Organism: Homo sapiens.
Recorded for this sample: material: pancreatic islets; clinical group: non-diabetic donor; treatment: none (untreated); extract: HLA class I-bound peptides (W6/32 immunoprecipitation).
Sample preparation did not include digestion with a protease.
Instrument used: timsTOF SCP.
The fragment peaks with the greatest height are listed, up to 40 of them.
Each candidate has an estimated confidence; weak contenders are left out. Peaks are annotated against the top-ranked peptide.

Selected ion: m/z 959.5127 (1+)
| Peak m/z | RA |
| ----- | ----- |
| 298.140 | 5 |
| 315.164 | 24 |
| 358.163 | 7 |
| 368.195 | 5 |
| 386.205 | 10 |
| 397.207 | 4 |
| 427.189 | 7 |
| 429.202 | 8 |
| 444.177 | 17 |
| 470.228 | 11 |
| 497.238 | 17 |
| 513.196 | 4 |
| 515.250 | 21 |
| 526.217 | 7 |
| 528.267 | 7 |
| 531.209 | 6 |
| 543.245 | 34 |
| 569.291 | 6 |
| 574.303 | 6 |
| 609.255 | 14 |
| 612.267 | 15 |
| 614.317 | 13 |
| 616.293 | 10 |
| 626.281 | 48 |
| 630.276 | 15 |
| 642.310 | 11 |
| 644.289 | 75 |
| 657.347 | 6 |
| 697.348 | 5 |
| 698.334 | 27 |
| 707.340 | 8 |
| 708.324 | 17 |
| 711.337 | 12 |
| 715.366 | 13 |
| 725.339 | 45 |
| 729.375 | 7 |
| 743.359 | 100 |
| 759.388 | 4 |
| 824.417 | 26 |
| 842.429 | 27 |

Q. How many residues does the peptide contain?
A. 9 amino acid residues.

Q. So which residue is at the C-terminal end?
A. V = valine.

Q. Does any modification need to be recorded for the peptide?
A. No, nothing to report.

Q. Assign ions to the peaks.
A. y_5 at 574.303 | y_7 +NA at 759.388 | b_3 +SIN at 315.164 | b_4 +A at 386.205 | b_5 +E at 515.250 | b_6 +E at 644.289 | b_7 +V at 743.359 | b_8 +V at 842.429 | b_4-H2O at 368.195 | b_5-H2O at 497.238 | b_6-H2O at 626.281 | b_7-H2O at 725.339 | b_8-H2O at 824.417 | a_6 at 616.293 | a_7 at 715.366 | internal EEV at 358.163 | internal AEEV at 429.202 | internal NAEE at 444.177

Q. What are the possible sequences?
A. SINAEEVVV (confident)